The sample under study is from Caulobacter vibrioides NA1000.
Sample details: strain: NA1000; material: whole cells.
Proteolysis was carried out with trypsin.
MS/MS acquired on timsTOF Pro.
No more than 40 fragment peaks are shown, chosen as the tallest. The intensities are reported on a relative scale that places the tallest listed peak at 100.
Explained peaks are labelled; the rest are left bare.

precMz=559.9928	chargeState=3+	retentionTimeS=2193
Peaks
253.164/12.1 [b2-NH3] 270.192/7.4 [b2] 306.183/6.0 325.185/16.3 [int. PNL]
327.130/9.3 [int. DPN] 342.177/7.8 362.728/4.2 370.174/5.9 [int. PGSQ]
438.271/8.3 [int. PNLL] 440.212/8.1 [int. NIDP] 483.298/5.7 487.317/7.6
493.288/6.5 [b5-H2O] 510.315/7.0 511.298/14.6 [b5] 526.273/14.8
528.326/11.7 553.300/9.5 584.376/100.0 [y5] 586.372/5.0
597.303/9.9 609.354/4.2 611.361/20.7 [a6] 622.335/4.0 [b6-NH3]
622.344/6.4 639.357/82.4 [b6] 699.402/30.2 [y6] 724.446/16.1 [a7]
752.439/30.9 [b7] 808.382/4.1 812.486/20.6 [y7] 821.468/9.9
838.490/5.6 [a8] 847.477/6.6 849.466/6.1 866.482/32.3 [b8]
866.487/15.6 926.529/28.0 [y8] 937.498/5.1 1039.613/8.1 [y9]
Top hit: LRPGSQLNIDPNLLK [0.99]
PTMs: none | Formula: C74H128N22O22 | Calculated mass: 1676.9574 Da | Precursor mass error: -0.5 ppm | Intensity explained: 76% | Protein's organism: Caulobacter vibrioides